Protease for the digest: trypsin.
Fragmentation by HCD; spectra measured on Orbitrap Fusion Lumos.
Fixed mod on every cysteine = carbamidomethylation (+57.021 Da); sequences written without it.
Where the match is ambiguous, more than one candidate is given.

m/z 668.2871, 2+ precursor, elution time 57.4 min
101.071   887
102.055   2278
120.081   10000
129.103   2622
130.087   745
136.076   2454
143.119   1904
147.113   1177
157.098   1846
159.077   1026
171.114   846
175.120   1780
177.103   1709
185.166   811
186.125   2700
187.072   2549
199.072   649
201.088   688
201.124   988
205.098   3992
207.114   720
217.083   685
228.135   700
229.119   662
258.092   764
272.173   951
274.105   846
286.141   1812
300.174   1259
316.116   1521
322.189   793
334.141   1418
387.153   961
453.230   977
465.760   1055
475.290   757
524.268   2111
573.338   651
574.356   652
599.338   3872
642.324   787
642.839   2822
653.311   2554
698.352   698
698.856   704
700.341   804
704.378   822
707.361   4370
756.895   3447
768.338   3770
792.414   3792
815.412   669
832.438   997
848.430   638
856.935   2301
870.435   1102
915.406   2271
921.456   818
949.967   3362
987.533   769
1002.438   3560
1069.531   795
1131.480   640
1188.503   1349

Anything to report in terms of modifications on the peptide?
Negative.

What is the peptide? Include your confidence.
FGESFDEAMFR
Reliability: 99%

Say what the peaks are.
y1 = 175.120, y2 = 322.189, y3 = 453.230, y4 = 524.268, y5 = 653.311, y6 = 768.338, y7 = 915.406, y8 = 1002.438, y9 = 1131.480, y10 = 1188.503, b2 = 205.098, b3 = 334.141, a2 = 177.103, int. GES = 274.105, int. DEA = 316.116, Imm-E = 102.055, Imm-F = 120.081